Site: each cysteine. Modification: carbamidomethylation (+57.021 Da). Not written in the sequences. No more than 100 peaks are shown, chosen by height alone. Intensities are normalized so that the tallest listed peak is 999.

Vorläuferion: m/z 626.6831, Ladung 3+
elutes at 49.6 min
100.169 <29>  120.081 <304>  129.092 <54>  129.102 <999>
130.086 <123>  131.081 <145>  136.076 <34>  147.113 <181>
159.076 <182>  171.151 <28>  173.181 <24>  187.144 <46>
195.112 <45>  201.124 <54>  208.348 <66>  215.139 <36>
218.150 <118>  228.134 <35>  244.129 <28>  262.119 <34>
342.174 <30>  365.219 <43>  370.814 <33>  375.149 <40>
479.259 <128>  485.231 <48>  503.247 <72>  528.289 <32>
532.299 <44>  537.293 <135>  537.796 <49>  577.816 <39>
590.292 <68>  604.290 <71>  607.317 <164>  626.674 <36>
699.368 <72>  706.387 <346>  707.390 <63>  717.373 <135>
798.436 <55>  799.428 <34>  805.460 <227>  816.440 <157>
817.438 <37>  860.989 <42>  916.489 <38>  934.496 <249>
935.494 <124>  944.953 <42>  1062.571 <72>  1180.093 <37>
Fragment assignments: 147.113 y1 +K, 218.150 y2 +A, 365.219 y3 +F, 479.259 y4 +N, 607.317 y5 +Q, 706.387 y6 +V, 805.460 y7 +V, 934.496 y8 +E, 159.076 b2 +TG, 375.149 b4 +TD, 503.247 b5 +K, 604.290 b6 +T, 717.373 b7 +L, 816.440 b8 +V, 537.293 b10++ +KE, 129.102 y1-H2O, 130.086 y1-NH3, 201.124 y2-NH3, 590.292 y5-NH3, 916.489 y8-H2O, 485.231 b5-H2O, 699.368 b7-H2O, 798.436 b8-H2O, 799.428 b8-NH3, 528.289 b10-H2O++, 577.816 b11-H2O++, 131.081 a2, 187.144 int(TL-CO), 215.139 int(TL), 228.134 int(VQ), 244.129 int(DK), 262.119 int(NF), 342.174 int(VQN), 120.081 Imm-F, 537.796 b10++ 13C, 707.390 y6 13C, 817.438 b8 13C, 935.494 y8 13C
ID: TGTDKTLVKEVVQNFAK
ID confidence: firm, 99%
Molecular formula: C83H140N22O27; Matched intensity: 89%; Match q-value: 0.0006; Source protein: Coactosin-like protein (COTL1, Q14019); Protein positions: 94-110; Organism: Homo sapiens; Observed mass: 1877.027 Da; Residues the ladder does not order: T1-G2, T3-D4

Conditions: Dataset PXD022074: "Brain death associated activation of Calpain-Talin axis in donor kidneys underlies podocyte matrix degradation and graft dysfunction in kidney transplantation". The material is from Homo sapiens. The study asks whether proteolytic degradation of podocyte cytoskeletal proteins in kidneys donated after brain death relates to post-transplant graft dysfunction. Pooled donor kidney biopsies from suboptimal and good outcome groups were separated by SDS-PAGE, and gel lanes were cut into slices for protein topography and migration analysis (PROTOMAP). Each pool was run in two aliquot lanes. Recorded for this sample: run type: fraction series; material: kidney cortex biopsy, pooled; fraction: gel slice 22. Digestion enzyme: trypsin. Instrument = Q Exactive HF.